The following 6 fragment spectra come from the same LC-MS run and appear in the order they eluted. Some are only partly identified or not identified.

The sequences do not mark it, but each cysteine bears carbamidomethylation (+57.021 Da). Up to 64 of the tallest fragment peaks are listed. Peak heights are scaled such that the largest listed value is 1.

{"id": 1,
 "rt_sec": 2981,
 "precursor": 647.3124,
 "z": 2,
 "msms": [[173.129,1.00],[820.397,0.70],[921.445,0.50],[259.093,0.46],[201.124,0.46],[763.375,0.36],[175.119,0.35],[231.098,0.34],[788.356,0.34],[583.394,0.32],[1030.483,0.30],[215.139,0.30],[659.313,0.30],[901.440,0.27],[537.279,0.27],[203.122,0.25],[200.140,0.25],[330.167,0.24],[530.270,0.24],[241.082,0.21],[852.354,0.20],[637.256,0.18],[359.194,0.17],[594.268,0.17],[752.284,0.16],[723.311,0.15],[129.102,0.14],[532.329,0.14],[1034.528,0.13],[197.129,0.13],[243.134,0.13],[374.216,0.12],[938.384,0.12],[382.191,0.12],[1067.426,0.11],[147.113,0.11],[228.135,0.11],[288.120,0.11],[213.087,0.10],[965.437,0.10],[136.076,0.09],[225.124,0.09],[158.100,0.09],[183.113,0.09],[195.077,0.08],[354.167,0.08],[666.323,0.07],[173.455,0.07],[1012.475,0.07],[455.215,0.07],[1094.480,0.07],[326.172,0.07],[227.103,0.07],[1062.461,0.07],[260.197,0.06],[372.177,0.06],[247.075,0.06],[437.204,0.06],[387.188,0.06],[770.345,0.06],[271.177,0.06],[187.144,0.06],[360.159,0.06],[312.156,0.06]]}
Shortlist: {"EELTGPEYAQR via the M+1 peak": 0.90}
Peaks accounted for:
- imm. Y, 136.076
- y1, 175.119
- a2, 231.098
- b2-18, 241.082
- b2, 259.093
- b3-18, 354.167
- b3, 372.177
- y3, 374.216
- y6^2, 382.191
- b4-18, 455.215
- y4, 537.279
- y5, 666.323
- y6, 763.375
- y7, 820.397
- y8, 921.445
- y9, 1034.528
Likely also present: SIELEEGNTM[Oxidation]R, charge 2, m/z 647.80; its peaks: b2 201.124, b3 330.167, y5 594.268, y6 723.311, y7 852.354, y8 965.437, y9 1094.480

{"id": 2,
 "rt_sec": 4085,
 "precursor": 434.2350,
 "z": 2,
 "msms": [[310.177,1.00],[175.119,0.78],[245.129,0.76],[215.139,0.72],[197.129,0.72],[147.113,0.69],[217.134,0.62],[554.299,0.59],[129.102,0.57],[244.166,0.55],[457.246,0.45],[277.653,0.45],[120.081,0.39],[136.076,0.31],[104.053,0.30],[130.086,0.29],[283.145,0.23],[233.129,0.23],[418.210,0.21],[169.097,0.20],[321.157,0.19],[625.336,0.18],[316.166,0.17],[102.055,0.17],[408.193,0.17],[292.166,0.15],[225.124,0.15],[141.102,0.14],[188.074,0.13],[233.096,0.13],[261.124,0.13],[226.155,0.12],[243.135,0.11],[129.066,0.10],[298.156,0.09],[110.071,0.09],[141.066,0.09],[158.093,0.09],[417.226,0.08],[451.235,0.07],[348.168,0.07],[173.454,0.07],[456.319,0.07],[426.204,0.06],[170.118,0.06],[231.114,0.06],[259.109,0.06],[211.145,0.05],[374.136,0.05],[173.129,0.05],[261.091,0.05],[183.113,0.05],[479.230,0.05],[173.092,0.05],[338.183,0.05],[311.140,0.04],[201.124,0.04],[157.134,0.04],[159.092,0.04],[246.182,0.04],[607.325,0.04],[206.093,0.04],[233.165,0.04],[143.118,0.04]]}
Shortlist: {"ELAPFYK": 0.60, "EIAPFYK": 0.25}
Leucine and isoleucine cannot be told apart here.
Peaks accounted for (top candidate):
- a1, 102.055
- imm. F, 120.081
- y1-18, 129.102
- y1-17, 130.086
- imm. Y, 136.076
- y1, 147.113
- a2, 215.139
- b2-18, 225.124
- b2, 243.135
- y4^2, 277.653
- y2-18, 292.166
- y2, 310.177
- int APF, 316.166
- int PFY, 408.193
- y3, 457.246
- int APFY, 479.230
- y4, 554.299
- y5, 625.336

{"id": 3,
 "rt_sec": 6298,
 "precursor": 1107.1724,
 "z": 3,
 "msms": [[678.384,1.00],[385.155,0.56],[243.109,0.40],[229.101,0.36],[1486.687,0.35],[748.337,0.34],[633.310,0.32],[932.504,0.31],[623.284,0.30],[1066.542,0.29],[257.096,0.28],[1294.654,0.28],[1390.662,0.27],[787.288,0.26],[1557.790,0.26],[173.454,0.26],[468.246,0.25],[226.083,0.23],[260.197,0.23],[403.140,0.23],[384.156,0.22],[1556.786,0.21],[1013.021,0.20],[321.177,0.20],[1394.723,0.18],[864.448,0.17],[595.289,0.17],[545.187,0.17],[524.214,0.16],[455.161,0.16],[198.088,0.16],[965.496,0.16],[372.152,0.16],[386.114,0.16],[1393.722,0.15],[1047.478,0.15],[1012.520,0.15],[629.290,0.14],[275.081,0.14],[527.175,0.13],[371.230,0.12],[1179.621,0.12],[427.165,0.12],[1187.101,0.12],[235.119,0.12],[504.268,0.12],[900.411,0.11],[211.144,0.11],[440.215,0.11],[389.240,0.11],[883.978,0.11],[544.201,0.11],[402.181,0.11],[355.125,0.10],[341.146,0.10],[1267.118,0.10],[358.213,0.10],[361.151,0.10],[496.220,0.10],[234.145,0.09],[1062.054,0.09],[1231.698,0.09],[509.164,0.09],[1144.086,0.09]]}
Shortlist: unidentified
Several fragments fit a peptide of similar m/z: NQEDGIYVDITTGEPLFSSK, charge 2, m/z 1107.04; its peaks: y2 234.145, b2 243.109, y3 321.177, b3 372.152, y4 468.246, b5 544.201, y6 678.384, y8 864.448, y9 965.496, y10 1066.542, y11 1179.621, y12 1294.654, y13 1393.722, y14 1556.786

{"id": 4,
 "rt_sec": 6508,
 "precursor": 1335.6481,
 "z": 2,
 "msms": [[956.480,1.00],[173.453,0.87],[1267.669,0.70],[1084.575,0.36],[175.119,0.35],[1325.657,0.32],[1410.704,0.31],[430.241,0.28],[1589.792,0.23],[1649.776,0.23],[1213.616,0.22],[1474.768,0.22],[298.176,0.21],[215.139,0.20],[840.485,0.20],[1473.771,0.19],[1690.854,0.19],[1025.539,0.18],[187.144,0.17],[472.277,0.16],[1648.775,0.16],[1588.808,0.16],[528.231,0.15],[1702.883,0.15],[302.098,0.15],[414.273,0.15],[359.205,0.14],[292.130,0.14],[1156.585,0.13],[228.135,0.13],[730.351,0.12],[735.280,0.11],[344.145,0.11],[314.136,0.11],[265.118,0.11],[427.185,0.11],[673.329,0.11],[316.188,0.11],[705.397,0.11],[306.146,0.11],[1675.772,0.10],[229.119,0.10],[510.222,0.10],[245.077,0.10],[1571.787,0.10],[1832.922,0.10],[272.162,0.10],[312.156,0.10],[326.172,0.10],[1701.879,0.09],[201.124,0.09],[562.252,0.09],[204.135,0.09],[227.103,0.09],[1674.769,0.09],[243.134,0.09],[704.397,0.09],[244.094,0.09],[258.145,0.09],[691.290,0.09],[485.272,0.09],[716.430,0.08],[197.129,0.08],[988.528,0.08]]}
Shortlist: not identified

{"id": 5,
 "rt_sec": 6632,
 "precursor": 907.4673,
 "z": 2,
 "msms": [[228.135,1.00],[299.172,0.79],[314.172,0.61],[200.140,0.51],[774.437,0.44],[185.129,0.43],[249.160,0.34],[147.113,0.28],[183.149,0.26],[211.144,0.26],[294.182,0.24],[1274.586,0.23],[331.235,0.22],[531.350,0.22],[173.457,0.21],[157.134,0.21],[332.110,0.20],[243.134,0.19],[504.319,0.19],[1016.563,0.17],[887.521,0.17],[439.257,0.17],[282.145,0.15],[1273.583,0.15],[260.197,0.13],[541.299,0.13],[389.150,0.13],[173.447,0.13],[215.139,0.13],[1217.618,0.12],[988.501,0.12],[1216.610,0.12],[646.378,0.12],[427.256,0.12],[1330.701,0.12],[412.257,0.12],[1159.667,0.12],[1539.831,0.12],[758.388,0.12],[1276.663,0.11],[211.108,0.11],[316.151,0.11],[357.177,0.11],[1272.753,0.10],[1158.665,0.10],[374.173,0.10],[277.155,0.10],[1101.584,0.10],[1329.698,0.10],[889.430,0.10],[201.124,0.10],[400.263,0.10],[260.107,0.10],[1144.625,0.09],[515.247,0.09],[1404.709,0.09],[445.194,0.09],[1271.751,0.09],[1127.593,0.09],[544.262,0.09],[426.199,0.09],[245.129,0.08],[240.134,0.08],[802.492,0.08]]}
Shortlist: no reliable match

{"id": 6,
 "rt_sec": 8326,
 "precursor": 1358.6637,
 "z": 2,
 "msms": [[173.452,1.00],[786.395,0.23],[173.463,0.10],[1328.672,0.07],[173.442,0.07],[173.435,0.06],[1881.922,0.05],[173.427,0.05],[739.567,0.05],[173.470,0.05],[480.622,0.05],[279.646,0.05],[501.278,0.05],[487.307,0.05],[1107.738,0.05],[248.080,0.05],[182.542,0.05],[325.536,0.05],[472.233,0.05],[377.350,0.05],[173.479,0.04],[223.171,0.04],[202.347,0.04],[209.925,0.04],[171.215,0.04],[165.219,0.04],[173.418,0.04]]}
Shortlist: no peptide assigned

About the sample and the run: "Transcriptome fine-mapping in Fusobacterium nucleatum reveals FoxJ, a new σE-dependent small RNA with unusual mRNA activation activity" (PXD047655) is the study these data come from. Sample species: Fusobacterium nucleatum subsp. nucleatum ATCC 23726. Experimental condition: strain: ATCC 23726; material: cells; genome: NZ_CP028109.1. The protein sample was treated with trypsin for digestion. Spectra were acquired by HCD fragmentation; the instrument was Orbitrap Fusion.